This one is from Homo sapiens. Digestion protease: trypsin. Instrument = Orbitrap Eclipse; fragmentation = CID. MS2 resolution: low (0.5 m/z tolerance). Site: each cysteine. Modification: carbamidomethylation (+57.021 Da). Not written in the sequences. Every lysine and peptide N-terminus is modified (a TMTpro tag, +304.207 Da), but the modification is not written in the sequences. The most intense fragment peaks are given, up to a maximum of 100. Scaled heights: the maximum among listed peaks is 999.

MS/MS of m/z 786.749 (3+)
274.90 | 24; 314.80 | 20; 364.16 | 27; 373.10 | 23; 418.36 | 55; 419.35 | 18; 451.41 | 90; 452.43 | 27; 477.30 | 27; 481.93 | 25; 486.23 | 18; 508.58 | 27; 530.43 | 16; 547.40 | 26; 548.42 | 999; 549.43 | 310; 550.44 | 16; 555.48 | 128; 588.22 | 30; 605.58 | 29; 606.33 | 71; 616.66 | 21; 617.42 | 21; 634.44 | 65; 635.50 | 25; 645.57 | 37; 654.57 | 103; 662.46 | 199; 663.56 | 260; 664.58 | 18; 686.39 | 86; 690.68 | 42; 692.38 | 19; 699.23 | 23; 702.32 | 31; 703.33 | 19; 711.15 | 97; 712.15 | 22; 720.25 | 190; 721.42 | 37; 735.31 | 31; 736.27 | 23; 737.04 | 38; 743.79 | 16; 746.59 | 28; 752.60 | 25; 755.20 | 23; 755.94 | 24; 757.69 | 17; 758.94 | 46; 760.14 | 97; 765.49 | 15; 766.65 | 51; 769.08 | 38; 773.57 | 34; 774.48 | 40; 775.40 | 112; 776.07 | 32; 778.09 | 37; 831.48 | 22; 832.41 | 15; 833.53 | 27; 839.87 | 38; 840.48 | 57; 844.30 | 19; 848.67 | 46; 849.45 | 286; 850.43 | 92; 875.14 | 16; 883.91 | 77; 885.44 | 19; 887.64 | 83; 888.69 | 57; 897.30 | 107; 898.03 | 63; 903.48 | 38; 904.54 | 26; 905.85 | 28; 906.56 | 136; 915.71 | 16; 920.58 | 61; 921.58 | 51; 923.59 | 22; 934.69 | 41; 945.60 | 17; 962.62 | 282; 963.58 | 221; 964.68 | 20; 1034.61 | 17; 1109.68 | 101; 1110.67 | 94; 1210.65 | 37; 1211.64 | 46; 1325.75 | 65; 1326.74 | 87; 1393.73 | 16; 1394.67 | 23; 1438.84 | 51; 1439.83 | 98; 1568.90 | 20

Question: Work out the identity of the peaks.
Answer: 451.41 (y1 +K); 548.42 (y2 +P); 662.46 (y3 +N); 920.58 (y5 +EE); 418.36 (b1 +L); 634.44 (b3 +SE); 962.62 (b7); 1109.68 (b8 +M[Oxidation]); 555.48 (b8++); 1210.65 (b9 +T); 1325.75 (b10 +D); 663.56 (b10++); 1438.84 (b11 +L); 720.25 (b11++); 773.57 (y4-H2O); 774.48 (y4-NH3); 903.48 (y5-NH3); 831.48 (b6-H2O); 654.57 (b10-H2O++); 711.15 (b11-H2O++); 775.40 (b12-H2O++); 477.30 (a2); 419.35 (b1 isotope); 452.43 (y1 isotope); 549.43 (y2 isotope); 635.50 (b3 isotope); 832.41 (b6-H2O isotope); 904.54 (y5-NH3 isotope); 963.58 (b7 isotope)

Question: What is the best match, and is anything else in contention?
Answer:
1. LSESGAIM[Oxidation]TDLEENPK (high)

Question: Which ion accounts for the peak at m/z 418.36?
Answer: At m/z 418.36 the ion is b1, which denotes the first residue (L), charge 1+.

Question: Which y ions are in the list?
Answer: y1, y2, y3 and y5.

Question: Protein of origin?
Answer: Phosducin-like protein 3 (PDCL3, Q9H2J4), residues 198 to 213.